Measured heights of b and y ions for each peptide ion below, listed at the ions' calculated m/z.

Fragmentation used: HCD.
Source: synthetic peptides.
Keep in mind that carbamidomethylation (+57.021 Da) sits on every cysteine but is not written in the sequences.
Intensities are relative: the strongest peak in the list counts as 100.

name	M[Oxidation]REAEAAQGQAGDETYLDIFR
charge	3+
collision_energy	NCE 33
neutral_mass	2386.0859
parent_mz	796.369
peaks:
175.1190 / 24 y1
304.1438 / 2 b2
317.1367 / 3 b5++
322.1874 / 17 y2
352.6552 / 25 b6++
388.1738 / 29 b7++
433.1864 / 2 b3
435.2714 / 38 y3
452.2031 / 13 b8++
480.7138 / 16 b9++
504.2235 / 8 b4
544.7431 / 3 b10++
550.2984 / 30 y4
580.2617 / 11 b11++
633.2661 / 33 b5
663.3824 / 32 y5
704.3032 / 62 b6
775.3403 / 74 b7
781.3310 / 1 b15++
826.4457 / 34 y6
903.3989 / 41 b8
927.4935 / 43 y7
960.4203 / 21 b9
1056.5360 / 37 y8
1088.4789 / 13 b10
1159.5160 / 6 b11
1171.5630 / 24 y9
1216.5375 / 4 b12
1228.5845 / 100 y10
1299.6216 / 60 y11
1331.5645 / 1 b13
1427.6802 / 5 y12
1484.7015 / 16 y13

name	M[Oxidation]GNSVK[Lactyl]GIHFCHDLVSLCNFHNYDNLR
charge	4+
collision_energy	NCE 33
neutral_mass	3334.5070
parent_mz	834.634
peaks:
175.1190 / 54 y1
205.0641 / 66 b2
288.2030 / 8 y2
319.1071 / 39 b3
402.2459 / 59 y3
406.1391 / 19 b4
466.2227 / 32 y7++
517.2729 / 18 y4
539.7569 / 18 y8++
596.7783 / 10 y9++
680.3362 / 44 y5
794.3792 / 100 y6
842.8821 / 30 b14++
931.4380 / 90 y7
977.4657 / 14 y23+++
1008.9709 / 9 y16++
1044.4907 / 21 y25+++
1078.5065 / 36 y8
1192.5494 / 32 y9
1465.6641 / 7 y11
1465.6948 / 7 y23++

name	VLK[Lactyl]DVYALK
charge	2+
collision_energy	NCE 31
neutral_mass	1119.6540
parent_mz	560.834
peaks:
147.1128 / 58 y1
213.1598 / 32 b2
260.1969 / 29 y2
331.2340 / 18 y3
413.2758 / 11 b3
431.2395 / 3 b7++
454.7580 / 13 y7++
494.2973 / 16 y4
511.3000 / 38 y8++
528.3028 / 14 b4
593.3657 / 21 y5
627.3712 / 3 b5
708.3926 / 59 y6
790.4345 / 4 b6
908.5088 / 100 y7
1021.5928 / 22 y8

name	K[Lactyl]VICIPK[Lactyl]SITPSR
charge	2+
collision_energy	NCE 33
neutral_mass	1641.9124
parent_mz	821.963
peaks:
175.1190 / 3 y1
300.1918 / 33 b2
359.2037 / 10 y3
413.2758 / 18 b3
460.2514 / 7 y4
479.2718 / 7 y8++
535.8138 / 1 y9++
615.8292 / 1 y10++
660.3675 / 6 y6
860.4836 / 3 y7
957.5364 / 100 y8
1070.6205 / 14 y9

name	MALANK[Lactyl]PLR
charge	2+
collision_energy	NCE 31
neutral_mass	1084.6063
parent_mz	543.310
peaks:
175.1190 / 61 y1
203.0849 / 80 b2
288.2030 / 12 y2
293.1896 / 1 y4++
316.1689 / 41 b3
350.2110 / 10 y5++
385.2558 / 48 y3
385.7296 / 7 y6++
442.2716 / 18 y7++
501.2490 / 4 b5
585.3719 / 16 y4
699.4148 / 62 y5
770.4519 / 100 y6
883.5359 / 45 y7
954.5731 / 21 y8

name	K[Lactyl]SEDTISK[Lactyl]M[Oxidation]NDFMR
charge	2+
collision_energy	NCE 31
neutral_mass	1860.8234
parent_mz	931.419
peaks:
175.1190 / 100 y1
288.1554 / 32 b2
306.1594 / 10 y2
417.1980 / 12 b3
453.2278 / 17 y3
515.2283 / 5 y7++
532.2249 / 15 b4
568.2548 / 28 y4
633.2726 / 10 b5
682.2977 / 27 y5
829.3331 / 22 y6
831.3609 / 8 y13++
833.3887 / 3 b7
1029.4492 / 11 y7
1033.5048 / 7 b8
1116.4812 / 54 y8
1229.5653 / 9 y9
1330.6130 / 7 y10
1445.6399 / 13 y11
1574.6825 / 3 y12
1661.7146 / 2 y13

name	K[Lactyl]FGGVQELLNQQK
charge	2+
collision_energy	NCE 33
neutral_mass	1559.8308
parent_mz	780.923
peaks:
147.1128 / 24 y1
275.1714 / 17 y2
348.1918 / 32 b2
403.2299 / 8 y3
405.2133 / 44 b3
462.2347 / 25 b4
517.2729 / 66 y4
561.3031 / 8 b5
630.3569 / 41 y5
689.3617 / 7 b6
743.4410 / 36 y6
818.4043 / 7 b7
872.4836 / 35 y7
1000.5422 / 33 y8
1099.6106 / 12 y9
1156.6321 / 14 y10
1158.6154 / 7 b10
1213.6536 / 100 y11
1360.7219 / 21 y12

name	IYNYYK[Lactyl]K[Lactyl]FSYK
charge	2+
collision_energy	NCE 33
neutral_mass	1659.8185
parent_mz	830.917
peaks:
147.1128 / 26 y1
277.1547 / 62 b2
310.1761 / 23 y2
391.1976 / 42 b3
397.2082 / 47 y3
544.2766 / 66 y4
554.2897 / 4 y7++
744.3926 / 81 y5
944.5088 / 81 y6
1107.5721 / 100 y7
1117.5564 / 6 b7
1270.6354 / 53 y8
1384.6783 / 64 y9
1547.7417 / 15 y10

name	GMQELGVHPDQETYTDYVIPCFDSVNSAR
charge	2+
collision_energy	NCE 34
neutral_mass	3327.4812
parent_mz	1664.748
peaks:
175.1190 / 10 y1
246.1561 / 3 y2
317.1278 / 5 b3
333.1881 / 5 y3
446.1704 / 9 b4
447.2310 / 8 y4
546.2994 / 3 y5
616.2759 / 9 b6
633.3315 / 63 y6
715.3444 / 14 b7
748.3584 / 5 y7
852.4033 / 43 b8
895.4268 / 8 y8
1055.4575 / 3 y9
1064.4829 / 11 b10
1152.5103 / 100 y10
1192.5415 / 3 b11
1265.5942 / 19 y11
1321.5841 / 5 b12
1364.6627 / 9 y12
1527.7261 / 23 y13
1642.7529 / 3 y14
1801.7698 / 5 b16
1964.8331 / 3 b17

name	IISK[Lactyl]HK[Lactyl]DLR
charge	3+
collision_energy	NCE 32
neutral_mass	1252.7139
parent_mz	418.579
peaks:
175.1190 / 20 y1
202.1186 / 1 y3++
227.1754 / 9 b2
288.2030 / 100 y2
302.1767 / 3 y4++
314.2074 / 1 b3
370.7061 / 36 y5++
403.2299 / 10 y3
470.7642 / 13 y6++
514.2802 / 100 y7++
540.3084 / 1 b8++
570.8222 / 43 y8++
603.3461 / 17 y4
740.4050 / 74 y5
940.5211 / 6 y6
966.5255 / 1 b7
1027.5531 / 4 y7